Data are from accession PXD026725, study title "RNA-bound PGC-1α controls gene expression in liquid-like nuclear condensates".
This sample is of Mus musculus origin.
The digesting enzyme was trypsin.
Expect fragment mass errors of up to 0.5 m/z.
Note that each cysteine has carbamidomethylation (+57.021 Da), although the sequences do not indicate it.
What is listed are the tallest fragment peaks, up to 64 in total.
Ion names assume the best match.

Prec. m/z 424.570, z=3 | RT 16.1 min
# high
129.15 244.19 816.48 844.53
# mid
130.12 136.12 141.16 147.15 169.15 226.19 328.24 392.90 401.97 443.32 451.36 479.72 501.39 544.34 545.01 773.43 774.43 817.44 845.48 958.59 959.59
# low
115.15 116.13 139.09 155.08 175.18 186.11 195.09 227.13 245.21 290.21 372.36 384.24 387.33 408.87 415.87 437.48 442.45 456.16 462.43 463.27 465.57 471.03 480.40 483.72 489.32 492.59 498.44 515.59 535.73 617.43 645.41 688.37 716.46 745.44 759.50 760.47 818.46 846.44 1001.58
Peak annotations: {"y1 +K": 147.15, "y5": 645.41, "y6 +A": 716.46, "y7 +G": 773.43, "y7 2+": 387.33, "y1-H2O": 129.15, "y7 isotope": 774.43}
Shortlist:
1. QQLEGAEKQIK - likely, 75%
2. something else - long shot, 25%
Neutral mass: 1270.688 Da